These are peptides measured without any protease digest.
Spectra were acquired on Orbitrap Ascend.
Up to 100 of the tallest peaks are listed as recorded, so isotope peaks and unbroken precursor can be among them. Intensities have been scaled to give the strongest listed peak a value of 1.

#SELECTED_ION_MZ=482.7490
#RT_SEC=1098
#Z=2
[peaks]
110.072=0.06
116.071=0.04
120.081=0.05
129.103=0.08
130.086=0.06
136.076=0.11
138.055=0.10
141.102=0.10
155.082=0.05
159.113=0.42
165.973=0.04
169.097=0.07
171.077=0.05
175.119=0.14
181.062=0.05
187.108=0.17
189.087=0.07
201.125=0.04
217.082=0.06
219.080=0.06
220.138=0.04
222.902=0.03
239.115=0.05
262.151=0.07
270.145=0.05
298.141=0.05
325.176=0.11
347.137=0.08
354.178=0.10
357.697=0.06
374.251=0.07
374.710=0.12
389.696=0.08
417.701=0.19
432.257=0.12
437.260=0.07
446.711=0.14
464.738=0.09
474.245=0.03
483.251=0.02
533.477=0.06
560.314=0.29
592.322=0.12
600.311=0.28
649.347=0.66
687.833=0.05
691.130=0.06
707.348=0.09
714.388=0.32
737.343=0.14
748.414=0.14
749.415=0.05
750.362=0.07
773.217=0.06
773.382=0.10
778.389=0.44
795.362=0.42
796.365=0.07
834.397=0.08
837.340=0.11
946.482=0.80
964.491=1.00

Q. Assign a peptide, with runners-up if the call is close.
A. {"SVAM[Oxidation]QAVSR": "99%"}

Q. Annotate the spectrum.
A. 175.119 -> y1, 262.151 -> y2, 432.257 -> y4, 560.314 -> y5, 707.348 -> y6, 354.178 -> y6 2+, 778.389 -> y7, 389.696 -> y7 2+, 187.108 -> b2, 714.388 -> y7-CH4SO, 357.697 -> y7-CH4SO 2+, 169.097 -> b2-H2O, 159.113 -> a2, 964.491 -> parent, 347.137 -> internal AM[Oxidation]Q

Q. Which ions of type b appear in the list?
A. b2.